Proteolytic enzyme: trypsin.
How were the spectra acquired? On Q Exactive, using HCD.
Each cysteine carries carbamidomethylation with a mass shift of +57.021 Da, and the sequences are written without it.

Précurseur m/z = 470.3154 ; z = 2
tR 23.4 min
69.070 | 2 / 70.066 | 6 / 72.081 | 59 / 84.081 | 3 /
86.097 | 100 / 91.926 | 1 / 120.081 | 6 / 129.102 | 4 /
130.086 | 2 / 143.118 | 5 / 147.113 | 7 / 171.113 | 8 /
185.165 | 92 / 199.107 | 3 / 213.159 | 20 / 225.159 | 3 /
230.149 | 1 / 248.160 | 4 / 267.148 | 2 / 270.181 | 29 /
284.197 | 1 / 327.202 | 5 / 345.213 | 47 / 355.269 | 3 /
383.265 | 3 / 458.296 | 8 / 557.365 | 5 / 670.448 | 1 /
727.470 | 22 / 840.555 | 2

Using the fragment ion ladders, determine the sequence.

The precursor at m/z 470.3154 with charge 2+ has a neutral mass of 938.616 Da.

y series from the C-terminal end, starting value H2O + H+ (19.018):
y1 147.113: +128.095 = K
y2 248.160: +101.047 = T
y3 345.213: +97.053 = P
y4 458.296: +113.083 = L/I
y5 557.365: +99.069 = V
y6 670.448: +113.083 = L/I
y7 727.470: +57.022 = G
y8 840.555: +113.085 = L/I
The gap from the last y ion to the whole peptide (MH+) is 99.07, which corresponds to V

For the b series, read from the N-terminus and start from a proton (1.007):
b2 213.159: +212.152 = maybe L/I + V; order not shown
b3 270.181: +57.022 = G
b4 383.265: +113.084 = L/I

Answer: the peptide is VIGIVLPTK, with calculated mass 938.616 Da. The mass differences alone cannot distinguish L from I.

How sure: very high
Identified fragments: y1+ +K = 147.113 | y2+ +T = 248.160 | y3+ +P = 345.213 | y4+ +L = 458.296 | y5+ +V = 557.365 | y6+ +I = 670.448 | y7+ +G = 727.470 | y8+ +I = 840.555 | b2+ +VI = 213.159 | b3+ +G = 270.181 | b4+ +I = 383.265 | y1-H2O+ = 129.102 | y1-NH3+ = 130.086 | y2-H2O+ = 230.149 | y3-H2O+ = 327.202 | a2+ = 185.165 | a4+ = 355.269 | internal IG-CO = 143.118 | internal IG = 171.113 | internal PT = 199.107 | internal IGI = 284.197 | immonium P = 70.066 | immonium V = 72.081 | immonium K-NH3 = 84.081 | immonium L/I = 86.097